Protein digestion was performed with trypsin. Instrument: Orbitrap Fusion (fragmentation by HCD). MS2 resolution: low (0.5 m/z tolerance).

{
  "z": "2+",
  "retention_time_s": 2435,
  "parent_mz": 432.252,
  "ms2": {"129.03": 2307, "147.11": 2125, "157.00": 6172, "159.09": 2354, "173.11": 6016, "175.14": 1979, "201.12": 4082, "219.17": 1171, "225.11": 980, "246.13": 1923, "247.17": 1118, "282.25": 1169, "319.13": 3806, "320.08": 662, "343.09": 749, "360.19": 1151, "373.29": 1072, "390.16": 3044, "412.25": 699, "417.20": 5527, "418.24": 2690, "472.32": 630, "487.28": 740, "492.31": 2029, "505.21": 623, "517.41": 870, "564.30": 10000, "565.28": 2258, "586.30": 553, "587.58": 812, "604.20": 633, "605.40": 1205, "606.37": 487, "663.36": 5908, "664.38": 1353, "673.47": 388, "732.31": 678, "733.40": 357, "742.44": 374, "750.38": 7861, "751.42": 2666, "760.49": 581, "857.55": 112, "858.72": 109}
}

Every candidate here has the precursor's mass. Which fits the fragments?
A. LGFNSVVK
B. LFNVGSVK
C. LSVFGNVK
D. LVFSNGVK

It's C: LSVFGNVK.

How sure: secure, 99%
Explained peaks: [(129.03, "y1-H2O"), (147.11, "y1"), (173.11, "a2"), (201.12, "b2"), (246.13, "y2"), (282.25, "b3-H2O"), (343.09, "y3-NH3"), (360.19, "y3"), (417.20, "y4"), (487.28, "b5-NH3"), (564.30, "y5"), (565.28, "y5 13C"), (663.36, "y6"), (664.38, "y6 13C"), (732.31, "y7-H2O"), (750.38, "y7"), (751.42, "y7 13C")]